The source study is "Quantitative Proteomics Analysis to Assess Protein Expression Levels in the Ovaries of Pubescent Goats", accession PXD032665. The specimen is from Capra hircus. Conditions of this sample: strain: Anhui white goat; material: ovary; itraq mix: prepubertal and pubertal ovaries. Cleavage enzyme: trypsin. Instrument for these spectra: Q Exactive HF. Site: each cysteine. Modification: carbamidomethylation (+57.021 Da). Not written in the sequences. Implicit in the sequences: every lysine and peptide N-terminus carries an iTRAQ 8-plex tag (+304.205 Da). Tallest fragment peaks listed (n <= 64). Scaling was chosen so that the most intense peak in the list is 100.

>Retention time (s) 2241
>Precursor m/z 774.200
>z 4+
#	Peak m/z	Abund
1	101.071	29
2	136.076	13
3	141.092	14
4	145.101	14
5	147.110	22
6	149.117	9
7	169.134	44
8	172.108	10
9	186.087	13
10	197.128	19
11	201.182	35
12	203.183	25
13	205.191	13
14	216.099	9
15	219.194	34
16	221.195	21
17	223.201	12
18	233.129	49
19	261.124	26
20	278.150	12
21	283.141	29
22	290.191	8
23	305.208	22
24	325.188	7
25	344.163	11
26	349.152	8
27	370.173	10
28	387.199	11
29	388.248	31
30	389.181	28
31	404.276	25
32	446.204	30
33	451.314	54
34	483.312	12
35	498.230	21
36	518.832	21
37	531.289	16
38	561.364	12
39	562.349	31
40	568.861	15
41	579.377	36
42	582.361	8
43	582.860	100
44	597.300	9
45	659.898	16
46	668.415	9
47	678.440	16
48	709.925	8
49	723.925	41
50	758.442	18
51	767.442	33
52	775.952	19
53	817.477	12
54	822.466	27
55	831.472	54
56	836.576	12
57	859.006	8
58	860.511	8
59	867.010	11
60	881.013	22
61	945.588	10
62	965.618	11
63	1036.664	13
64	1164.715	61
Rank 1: VKEAQPGQSQVPYQGLPVQK, probability 99%
Calculated mass: 3092.7750 Da
Stretches of unproven order: P6-G7, P12-Q14, G15-L16
Peak annotations:
b5 2+	582.860
b5	1164.715
b10 2+	831.472
y1	451.314
int(PY-CO)	233.129
int(VP-CO)	169.134
b8 2+	723.925
y2	579.377
b9 2+	767.442
y2-NH3	562.349
y4 2+	388.248
int(PYQG)	446.204
int(QPG)	283.141
immonium Q	101.071
int(PYQ)	389.181
b10-H2O 2+	822.466
int(PY)	261.124
b1	404.276
whole tag	305.208
b11 2+	881.013
int(PGQSQ)	498.230
b4 2+	518.832
int(VP)	197.128
b9-H2O 2+	758.442
b7 2+	659.898
y3	678.440
b4	1036.664
immonium Y	136.076
int(GQ)	186.087
b3 2+	483.312
b2	836.576
y2-H2O	561.364
b3	965.618
y6	945.588
int(QS)	216.099
int(PGQSQV)	597.300
y2 2+	290.191
int(QVP)	325.188